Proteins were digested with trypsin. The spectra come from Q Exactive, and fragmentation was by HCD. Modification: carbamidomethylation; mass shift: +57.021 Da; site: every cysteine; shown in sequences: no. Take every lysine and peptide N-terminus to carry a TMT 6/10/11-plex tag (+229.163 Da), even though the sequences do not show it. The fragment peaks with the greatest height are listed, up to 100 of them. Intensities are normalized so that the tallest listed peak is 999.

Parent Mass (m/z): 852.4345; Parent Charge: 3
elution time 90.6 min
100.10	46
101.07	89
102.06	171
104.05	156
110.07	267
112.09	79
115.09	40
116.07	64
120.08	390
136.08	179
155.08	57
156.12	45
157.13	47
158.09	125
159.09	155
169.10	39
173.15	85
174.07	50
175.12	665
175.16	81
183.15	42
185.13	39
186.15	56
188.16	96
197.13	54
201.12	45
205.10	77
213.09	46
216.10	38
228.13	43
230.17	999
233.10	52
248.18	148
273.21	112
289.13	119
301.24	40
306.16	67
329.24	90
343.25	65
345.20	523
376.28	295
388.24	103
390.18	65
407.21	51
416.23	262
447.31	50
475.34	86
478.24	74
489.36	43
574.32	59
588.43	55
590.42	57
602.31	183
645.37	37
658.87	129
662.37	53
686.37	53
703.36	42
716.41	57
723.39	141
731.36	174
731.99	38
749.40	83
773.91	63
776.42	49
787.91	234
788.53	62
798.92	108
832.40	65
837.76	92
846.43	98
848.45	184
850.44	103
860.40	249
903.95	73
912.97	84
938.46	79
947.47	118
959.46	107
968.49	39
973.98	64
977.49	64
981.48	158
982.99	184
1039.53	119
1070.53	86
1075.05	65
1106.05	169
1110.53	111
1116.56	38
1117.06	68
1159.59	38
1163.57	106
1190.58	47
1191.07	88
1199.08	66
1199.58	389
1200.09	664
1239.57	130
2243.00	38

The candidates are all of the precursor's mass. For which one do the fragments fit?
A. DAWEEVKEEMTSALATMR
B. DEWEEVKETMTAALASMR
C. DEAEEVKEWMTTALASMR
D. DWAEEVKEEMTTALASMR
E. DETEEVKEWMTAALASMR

Answer: A
Count of matched b and y ions: 30 for A, 5 for B, 10 for C, 22 for D and 5 for E.

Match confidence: almost certain, 99%
Peak annotations: 102.06 is imm(E) | 104.05 is imm(M) | 112.09 is imm(R-NH3) | 157.13 is internal AL-CO | 158.09 is y1-NH3 | 159.09 is imm(W) | 175.12 is y1 | 185.13 is internal AL | 205.10 is internal MT-CO | 230.17 is whole tag | 233.10 is internal MT | 289.13 is y2-NH3 | 306.16 is y2 | 345.20 is b1 | 388.24 is a2 | 390.18 is y3-NH3 | 407.21 is y3 | 416.23 is b2 | 478.24 is y4 | 574.32 is a3 | 602.31 is b3 | 658.87 is b7^2+ | 662.37 is y6 | 703.36 is a4 | 723.39 is b8^2+ | 731.36 is b4 | 749.40 is y7 | 787.91 is b9^2+ | 798.92 is y12^2+ | 832.40 is a5 | 846.43 is precursor-H2O^3+ | 848.45 is y13^2+ | 850.44 is y8 | 860.40 is b5 | 903.95 is b11^2+ | 912.97 is y14^2+ | 938.46 is b12-H2O^2+ | 947.47 is b12^2+ | 959.46 is b6 | 968.49 is y15-H2O^2+ | 973.98 is b13-H2O^2+ | 977.49 is y15^2+ | 981.48 is y9 | 982.99 is b13^2+ | 1039.53 is b14^2+ | 1070.53 is y16^2+ | 1075.05 is b15^2+ | 1106.05 is y17^2+ | 1110.53 is y10 | 1116.56 is b16-H2O^2+ | 1117.06 is b16-NH3^2+ | 1239.57 is y11